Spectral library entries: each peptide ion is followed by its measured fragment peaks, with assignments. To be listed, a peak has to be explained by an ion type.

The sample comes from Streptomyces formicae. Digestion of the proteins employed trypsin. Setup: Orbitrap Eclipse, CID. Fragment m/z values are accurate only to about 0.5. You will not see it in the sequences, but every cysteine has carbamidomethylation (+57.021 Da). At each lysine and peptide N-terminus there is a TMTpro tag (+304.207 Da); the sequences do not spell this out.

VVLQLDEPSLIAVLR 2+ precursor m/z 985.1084
mz 1567.00 intens 0.22 <y14 13C>
mz 1565.90 intens 1.00 <y14>
mz 1467.83 intens 0.17 <y13 13C>
mz 1466.86 intens 0.68 <y13>
mz 1353.73 intens 0.50 <y12>
mz 1336.78 intens 0.11 <y12-NH3>
mz 1226.68 intens 0.11 <y11 13C>
mz 1225.72 intens 0.51 <y11>
mz 1112.68 intens 0.51 <y10>
mz 1102.63 intens 0.12 <b7 13C>
mz 1101.64 intens 0.60 <b7>
mz 998.58 intens 0.15 <y9 13C>
mz 997.61 intens 0.85 <y9>
mz 972.67 intens 0.67 <b6>
mz 868.56 intens 0.76 <y8>
mz 857.52 intens 0.33 <b5>
mz 744.50 intens 0.41 <b4>
mz 616.47 intens 0.25 <b3>
mz 503.39 intens 0.34 <b2>
mz 404.29 intens 0.42 <b1>
mz 376.26 intens 0.14 <a1>
Est. probability: 0.99